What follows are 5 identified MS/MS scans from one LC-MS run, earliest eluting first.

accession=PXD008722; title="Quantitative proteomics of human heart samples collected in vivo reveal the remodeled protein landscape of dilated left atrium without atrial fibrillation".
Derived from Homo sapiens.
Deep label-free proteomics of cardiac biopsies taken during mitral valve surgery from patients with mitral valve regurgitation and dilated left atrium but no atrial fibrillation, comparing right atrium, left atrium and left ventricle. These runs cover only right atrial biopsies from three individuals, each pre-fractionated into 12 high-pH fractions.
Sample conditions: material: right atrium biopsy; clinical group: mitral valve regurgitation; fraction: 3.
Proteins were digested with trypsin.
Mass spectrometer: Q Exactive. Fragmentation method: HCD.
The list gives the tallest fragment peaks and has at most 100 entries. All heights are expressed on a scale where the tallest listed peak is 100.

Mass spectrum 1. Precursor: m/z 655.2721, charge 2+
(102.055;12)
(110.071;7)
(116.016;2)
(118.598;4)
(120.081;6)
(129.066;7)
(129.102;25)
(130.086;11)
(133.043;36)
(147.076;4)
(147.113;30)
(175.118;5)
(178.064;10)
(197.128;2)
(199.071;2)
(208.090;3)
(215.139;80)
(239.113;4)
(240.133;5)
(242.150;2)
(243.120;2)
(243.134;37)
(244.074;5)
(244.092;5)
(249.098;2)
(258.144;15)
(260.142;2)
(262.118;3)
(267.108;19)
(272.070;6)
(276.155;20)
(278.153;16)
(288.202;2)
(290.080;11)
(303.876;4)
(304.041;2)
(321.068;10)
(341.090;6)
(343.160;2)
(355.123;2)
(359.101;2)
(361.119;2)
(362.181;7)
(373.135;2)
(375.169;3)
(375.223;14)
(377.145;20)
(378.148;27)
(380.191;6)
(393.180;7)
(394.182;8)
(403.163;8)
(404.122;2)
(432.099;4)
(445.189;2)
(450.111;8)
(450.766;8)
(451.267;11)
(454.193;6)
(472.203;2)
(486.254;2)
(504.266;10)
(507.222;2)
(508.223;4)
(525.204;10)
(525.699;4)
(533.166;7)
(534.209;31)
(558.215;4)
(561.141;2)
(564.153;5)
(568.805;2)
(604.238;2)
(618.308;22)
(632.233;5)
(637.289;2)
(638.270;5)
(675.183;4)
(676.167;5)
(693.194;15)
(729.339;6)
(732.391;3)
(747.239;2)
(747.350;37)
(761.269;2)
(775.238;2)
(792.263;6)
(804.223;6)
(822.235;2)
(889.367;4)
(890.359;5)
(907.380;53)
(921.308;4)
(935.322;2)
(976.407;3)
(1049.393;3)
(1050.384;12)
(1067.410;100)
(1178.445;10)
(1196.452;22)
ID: LEC[+57.0215]C[+57.0215]ENEVEK [0.99]
Molecular formula: C51H84N14O22S2
Mass error: -2.3 ppm
Intensity explained: 69%
Order not fixed by the main ion series: none
Marked peaks: imm(E) = 102.055; y1-H2O = 129.102; y1-NH3 = 130.086; imm(C(cam)) = 133.043; y1 = 147.113; a2 = 215.139; b2 = 243.134; int. EN = 244.092; y2-H2O = 258.144; int. EC[+57.0215]-H2O = 272.070; y2 = 276.155; int. EC[+57.0215] = 290.080; int. C[+57.0215]C[+57.0215] = 321.068; int. NEV = 343.160; int. ENE-H2O = 355.123; int. ENE = 373.135; a3 = 375.169; y3 = 375.223; b3 = 403.163; int. C[+57.0215]EN = 404.122; int. EC[+57.0215]C[+57.0215]-H2O = 432.099; y7-H2O 2+ = 445.189; int. EC[+57.0215]C[+57.0215] = 450.111; y7 2+ = 454.193; int. ENEV = 472.203; y4-H2O = 486.254; y4 = 504.266; y8-H2O 2+ = 525.204; y8-NH3 2+ = 525.699; int. C[+57.0215]ENE = 533.166; y8 2+ = 534.209; int. C[+57.0215]C[+57.0215]EN = 564.153; y5 = 618.308; y6-H2O = 729.339; y6 = 747.350; y7-H2O = 889.367; y7-NH3 = 890.359; y7 = 907.380; b7 = 935.322; y8-H2O = 1049.393; y8-NH3 = 1050.384; y8 = 1067.410; y9-H2O = 1178.445; y9 = 1196.452

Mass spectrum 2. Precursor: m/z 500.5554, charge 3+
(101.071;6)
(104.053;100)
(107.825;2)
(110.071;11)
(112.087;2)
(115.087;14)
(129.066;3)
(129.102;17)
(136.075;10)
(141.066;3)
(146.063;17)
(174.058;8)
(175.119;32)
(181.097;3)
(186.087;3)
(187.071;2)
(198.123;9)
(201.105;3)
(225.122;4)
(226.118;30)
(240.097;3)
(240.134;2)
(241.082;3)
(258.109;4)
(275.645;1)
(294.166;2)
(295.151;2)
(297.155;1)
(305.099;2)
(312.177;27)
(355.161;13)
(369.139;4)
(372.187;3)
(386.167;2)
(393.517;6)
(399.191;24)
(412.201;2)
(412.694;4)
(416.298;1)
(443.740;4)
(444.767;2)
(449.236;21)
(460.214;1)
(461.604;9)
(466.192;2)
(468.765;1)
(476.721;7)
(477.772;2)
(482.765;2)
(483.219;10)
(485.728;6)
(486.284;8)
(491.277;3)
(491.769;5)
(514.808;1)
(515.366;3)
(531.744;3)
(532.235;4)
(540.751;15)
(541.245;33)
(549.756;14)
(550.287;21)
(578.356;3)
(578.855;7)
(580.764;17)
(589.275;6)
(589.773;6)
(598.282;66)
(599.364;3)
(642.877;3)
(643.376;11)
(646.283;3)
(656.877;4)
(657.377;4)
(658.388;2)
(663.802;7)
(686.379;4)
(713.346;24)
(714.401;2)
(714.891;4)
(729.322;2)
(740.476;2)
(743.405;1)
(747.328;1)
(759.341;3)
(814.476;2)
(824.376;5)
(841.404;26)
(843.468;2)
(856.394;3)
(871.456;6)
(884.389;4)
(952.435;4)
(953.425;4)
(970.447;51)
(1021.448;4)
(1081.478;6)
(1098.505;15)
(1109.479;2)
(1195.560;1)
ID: [+42.0106]-MMPQEQYTHHR [0.99]
Molecular formula: C63H94N20O19S2
Mass error: -0.1 ppm
Intensity explained: 76%
Order not fixed by the main ion series: none
Marked peaks: imm(Q) = 101.071; imm(M) = 104.053; imm(H) = 110.071; imm(R-NH3) = 112.087; imm(Y) = 136.075; a1 = 146.063; b1 = 174.058; y1 = 175.119; int. PQ-CO = 198.123; y3 2+ = 225.122; int. PQ = 226.118; int. QE-H2O = 240.097; int. QE = 258.109; y4 2+ = 275.645; y2-H2O = 294.166; y2-NH3 = 295.151; b2 = 305.099; y2 = 312.177; int. PQE = 355.161; int. QEQ = 386.167; y9 3+ = 399.191; y6-H2O 2+ = 412.201; y6-NH3 2+ = 412.694; y3 = 449.236; y7-H2O 2+ = 476.721; int. PQEQ = 483.219; y7 2+ = 485.728; y8-H2O 2+ = 540.751; y8-NH3 2+ = 541.245; y8 2+ = 549.756; y4 = 550.287; y9-H2O 2+ = 589.275; y9-NH3 2+ = 589.773; y9 2+ = 598.282; int. PQEQY = 646.283; y10 2+ = 663.802; y5 = 713.346; int. PQEQYT = 747.328; y6-NH3 = 824.376; y6 = 841.404; y7-H2O = 952.435; y7-NH3 = 953.425; y7 = 970.447; y8-NH3 = 1081.478; y8 = 1098.505; y9 = 1195.560

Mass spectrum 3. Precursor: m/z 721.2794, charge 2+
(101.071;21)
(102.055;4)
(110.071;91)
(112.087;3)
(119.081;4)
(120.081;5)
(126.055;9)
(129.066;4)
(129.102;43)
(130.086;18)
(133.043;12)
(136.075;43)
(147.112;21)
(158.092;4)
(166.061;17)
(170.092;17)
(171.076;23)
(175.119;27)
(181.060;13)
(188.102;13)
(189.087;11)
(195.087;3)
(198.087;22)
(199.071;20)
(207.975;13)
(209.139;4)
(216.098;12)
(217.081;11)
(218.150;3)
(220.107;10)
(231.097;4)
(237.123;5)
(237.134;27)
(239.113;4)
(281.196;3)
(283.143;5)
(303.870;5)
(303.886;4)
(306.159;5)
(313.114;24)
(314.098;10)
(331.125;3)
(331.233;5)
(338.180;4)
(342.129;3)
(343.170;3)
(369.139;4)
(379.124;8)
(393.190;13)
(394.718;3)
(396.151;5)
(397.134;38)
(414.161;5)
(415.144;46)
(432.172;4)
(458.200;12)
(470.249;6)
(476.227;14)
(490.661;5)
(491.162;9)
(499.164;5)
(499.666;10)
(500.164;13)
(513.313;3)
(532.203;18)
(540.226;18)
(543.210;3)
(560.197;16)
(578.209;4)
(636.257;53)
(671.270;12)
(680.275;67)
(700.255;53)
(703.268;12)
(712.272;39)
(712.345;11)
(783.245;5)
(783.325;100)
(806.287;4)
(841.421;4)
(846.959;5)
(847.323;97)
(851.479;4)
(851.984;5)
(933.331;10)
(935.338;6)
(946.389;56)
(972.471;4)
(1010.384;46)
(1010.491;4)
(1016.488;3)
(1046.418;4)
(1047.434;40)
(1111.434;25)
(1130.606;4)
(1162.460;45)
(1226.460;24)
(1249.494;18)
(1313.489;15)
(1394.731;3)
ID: QSDTYFC[+57.0215]M[+15.9949]SMR [0.99]
Molecular formula: C58H88N16O21S3
Mass error: -2.1 ppm
Intensity explained: 57%
Order not fixed by the main ion series: none
Marked peaks: a1 = 101.071; imm(R-NH3) = 112.087; imm(F) = 120.081; imm(C(cam)) = 133.043; imm(Y) = 136.075; y1-NH3 = 158.092; y1 = 175.119; a2 = 188.102; b2-H2O = 198.087; b2-NH3 = 199.071; b2 = 216.098; y2 = 306.159; b3-H2O = 313.114; b3-NH3 = 314.098; b3 = 331.125; y3 = 393.190; b4-H2O = 414.161; b4-NH3 = 415.144; b4 = 432.172; y4-CH4SO = 476.227; y4 = 540.226; b5-NH3 = 578.209; y5-CH4SO = 636.257; y5 = 700.255; p-H2O 2+ = 712.272; y6-CH4SO = 783.325; y6 = 847.323; y7-CH4SO = 946.389; y7 = 1010.384; y8-CH4SO = 1047.434; y8 = 1111.434; y9-CH4SO = 1162.460; y9 = 1226.460; y10-CH4SO = 1249.494; y10 = 1313.489

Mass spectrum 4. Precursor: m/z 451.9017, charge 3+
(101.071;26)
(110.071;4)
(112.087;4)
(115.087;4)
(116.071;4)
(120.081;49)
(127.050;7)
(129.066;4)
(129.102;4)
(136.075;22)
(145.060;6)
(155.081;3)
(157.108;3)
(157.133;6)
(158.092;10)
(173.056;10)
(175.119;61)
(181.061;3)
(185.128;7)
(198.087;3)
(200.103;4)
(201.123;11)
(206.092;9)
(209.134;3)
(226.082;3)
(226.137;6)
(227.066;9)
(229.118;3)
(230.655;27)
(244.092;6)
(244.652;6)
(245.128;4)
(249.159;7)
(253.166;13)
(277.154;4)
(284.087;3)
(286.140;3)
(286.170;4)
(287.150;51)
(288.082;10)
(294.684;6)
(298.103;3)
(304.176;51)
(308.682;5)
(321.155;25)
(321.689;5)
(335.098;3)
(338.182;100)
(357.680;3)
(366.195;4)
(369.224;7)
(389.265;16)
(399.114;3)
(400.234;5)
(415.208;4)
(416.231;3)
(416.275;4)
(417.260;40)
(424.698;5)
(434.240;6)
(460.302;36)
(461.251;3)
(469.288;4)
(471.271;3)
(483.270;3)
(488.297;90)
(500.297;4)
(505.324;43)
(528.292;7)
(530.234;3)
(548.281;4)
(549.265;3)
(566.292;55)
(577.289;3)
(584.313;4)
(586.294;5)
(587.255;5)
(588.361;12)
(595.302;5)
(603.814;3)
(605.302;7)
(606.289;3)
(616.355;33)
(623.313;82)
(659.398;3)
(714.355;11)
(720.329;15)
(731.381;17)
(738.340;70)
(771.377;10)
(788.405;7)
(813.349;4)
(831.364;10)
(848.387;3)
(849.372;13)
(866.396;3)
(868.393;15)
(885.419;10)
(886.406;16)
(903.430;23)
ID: FRLAQDGDLYR [0.99]
Molecular formula: C60H92N18O18
Mass error: -0.3 ppm
Intensity explained: 81%
Order not fixed by the main ion series: none
Marked peaks: imm(Q) = 101.071; imm(R-NH3) = 112.087; imm(F) = 120.081; imm(Y) = 136.075; int. DG-CO = 145.060; y1-H2O = 157.108; int. LA-CO = 157.133; y1-NH3 = 158.092; int. DG = 173.056; y1 = 175.119; int. LA = 185.128; int. AQ = 200.103; int. DL-CO = 201.123; b3 2+ = 209.134; y3 2+ = 226.137; int. DL = 229.118; int. QD = 244.092; b4 2+ = 244.652; int. LY-CO = 249.159; int. LY = 277.154; int. GDL = 286.140; b2-NH3 = 287.150; int. DGD = 288.082; b2 = 304.176; b5 2+ = 308.682; y2-NH3 = 321.155; y2 = 338.182; b6-NH3 2+ = 357.680; b6 2+ = 366.195; a3 = 389.265; b3-NH3 = 400.234; b3 = 417.260; y7-H2O 2+ = 424.698; y3-NH3 = 434.240; a4 = 460.302; int. RLAQ = 469.288; b4-NH3 = 471.271; b4 = 488.297; y4-H2O = 548.281; y4-NH3 = 549.265; y4 = 566.292; a5 = 588.361; y10-NH3 2+ = 595.302; y10 2+ = 603.814; y5-H2O = 605.302; y5-NH3 = 606.289; b5 = 616.355; y5 = 623.313; b6-NH3 = 714.355; y6-H2O = 720.329; b6 = 731.381; y6 = 738.340; b7-NH3 = 771.377; b7 = 788.405; y7-H2O = 848.387; y7-NH3 = 849.372; y7 = 866.396; b8-H2O = 885.419; b8-NH3 = 886.406; b8 = 903.430

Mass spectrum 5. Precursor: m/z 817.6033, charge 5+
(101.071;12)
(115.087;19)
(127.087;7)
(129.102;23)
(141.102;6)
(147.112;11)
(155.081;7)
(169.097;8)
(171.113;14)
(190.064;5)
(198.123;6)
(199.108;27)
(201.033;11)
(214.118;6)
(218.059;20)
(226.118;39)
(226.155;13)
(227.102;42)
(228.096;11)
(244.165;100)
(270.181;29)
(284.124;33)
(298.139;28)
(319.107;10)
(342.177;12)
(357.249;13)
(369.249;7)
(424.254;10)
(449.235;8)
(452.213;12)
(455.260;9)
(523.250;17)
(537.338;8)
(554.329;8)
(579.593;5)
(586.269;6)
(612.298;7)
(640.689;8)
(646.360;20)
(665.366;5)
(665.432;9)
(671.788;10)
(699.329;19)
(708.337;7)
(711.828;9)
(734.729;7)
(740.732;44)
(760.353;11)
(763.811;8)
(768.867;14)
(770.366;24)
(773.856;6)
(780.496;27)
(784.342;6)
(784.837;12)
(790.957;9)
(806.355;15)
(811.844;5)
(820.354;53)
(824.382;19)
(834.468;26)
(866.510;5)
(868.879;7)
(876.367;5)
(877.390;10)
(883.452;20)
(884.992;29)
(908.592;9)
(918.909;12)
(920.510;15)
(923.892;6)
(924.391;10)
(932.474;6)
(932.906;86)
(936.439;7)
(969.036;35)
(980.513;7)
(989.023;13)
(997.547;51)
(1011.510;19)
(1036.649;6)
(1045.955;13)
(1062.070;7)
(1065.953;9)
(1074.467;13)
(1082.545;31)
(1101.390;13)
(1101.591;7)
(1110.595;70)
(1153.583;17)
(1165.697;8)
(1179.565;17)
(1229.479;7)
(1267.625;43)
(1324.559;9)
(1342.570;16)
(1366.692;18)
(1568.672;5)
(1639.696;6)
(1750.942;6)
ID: GC[+57.0215]TMGPHC[+57.0215]AEKLPEAPQPEGPATSSSLQEQKPLNVIPK [0.99]
Molecular formula: C174H283N49O58S3
Mass error: -1.5 ppm
Intensity explained: 68%
Order not fixed by the main ion series: G1-C2, M4-E10, P13-E14, S25-Q28, P32-V35
Marked peaks: imm(Q) = 101.071; int. GP-CO = 127.087; y1-H2O = 129.102; int. AP-CO = 141.102; y1 = 147.112; int. GP = 155.081; int. AP = 169.097; a2 = 190.064; int. PQ-CO = 198.123; int. PE-CO = 199.108; int. NV = 214.118; b2 = 218.059; int. PQ = 226.118; y2-H2O = 226.155; int. PE = 227.102; y2 = 244.165; int. PEG = 284.124; int. PEA = 298.139; b3 = 319.107; y3 = 357.249; int. PLNV = 424.254; int. PQPE = 452.213; int. PEAPQ = 523.250; int. PLNVI = 537.338; b16 3+ = 579.593; y18 3+ = 646.360; y19 3+ = 665.366; b12 2+ = 671.788; y21 3+ = 740.732; y7 = 780.496; b14 2+ = 784.837; y14 2+ = 790.957; b23 3+ = 806.355; b15-NH3 2+ = 811.844; b15 2+ = 820.354; y15 2+ = 834.468; b16 2+ = 868.879; y16 2+ = 884.992; y8 = 908.592; y17 2+ = 920.510; b17-NH3 2+ = 924.391; b17 2+ = 932.906; y18 2+ = 969.036; y19 2+ = 997.547; y9 = 1036.649; b19 2+ = 1045.955; y20 2+ = 1062.070; b20-NH3 2+ = 1065.953; b20 2+ = 1074.467; b10 = 1101.390; y21-H2O 2+ = 1101.591; y21 2+ = 1110.595; y10 = 1165.697; b11 = 1229.479; b12-H2O = 1324.559; b12 = 1342.570; b14 = 1568.672; b15 = 1639.696
Likely also present: AVVVNAAQLASYSQSK, 2+, precursor 818.44. Ions: b2 = 171.113; b3 = 270.181; b4 = 369.249; y4 = 449.235; b6 = 554.329; y5 = 612.298; y6 = 699.329; y7 = 770.366; b9 = 866.510; y8 = 883.452; y9 = 1011.510; y10 = 1082.545; y11 = 1153.583; y12 = 1267.625; y13 = 1366.692